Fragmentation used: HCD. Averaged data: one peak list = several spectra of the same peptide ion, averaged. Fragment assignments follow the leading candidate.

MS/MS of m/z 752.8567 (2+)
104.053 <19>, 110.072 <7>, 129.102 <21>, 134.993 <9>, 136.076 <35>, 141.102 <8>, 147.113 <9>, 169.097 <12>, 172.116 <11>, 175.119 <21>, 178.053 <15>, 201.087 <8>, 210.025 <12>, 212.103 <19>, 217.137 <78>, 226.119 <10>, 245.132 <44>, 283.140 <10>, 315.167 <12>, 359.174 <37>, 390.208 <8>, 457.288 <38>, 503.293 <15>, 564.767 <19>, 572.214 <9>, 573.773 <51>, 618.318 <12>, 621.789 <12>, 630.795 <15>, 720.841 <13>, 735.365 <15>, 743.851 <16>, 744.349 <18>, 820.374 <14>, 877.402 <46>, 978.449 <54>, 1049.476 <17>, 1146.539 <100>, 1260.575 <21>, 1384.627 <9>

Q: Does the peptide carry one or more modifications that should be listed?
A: None.

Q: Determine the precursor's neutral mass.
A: (m/z − 1.00728) × 2 = 1503.699 Da.

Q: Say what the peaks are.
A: 104.053 is imm M | 141.102 is internal PA-CO | 169.097 is internal PA | 175.119 is y1 | 212.103 is internal NP | 217.137 is a2 | 245.132 is b2 | 283.140 is internal NPA | 359.174 is b3 | 390.208 is y4 | 503.293 is y5 | 564.767 is y12-H2O++ | 573.773 is y12++ | 618.318 is y6 | 621.789 is y13-H2O++ | 630.795 is y13++ | 743.851 is precursor-H2O++ | 744.349 is precursor-NH3++ | 820.374 is y8 | 877.402 is y9 | 978.449 is y10 | 1049.476 is y11 | 1146.539 is y12 | 1260.575 is y13

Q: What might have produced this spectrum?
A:
1. MINPATGSDDLGGTR	almost certain

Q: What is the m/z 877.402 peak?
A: The ion y9 accounts for m/z 877.402: the last 9 residues (GSDDLGGTR), charge 1+.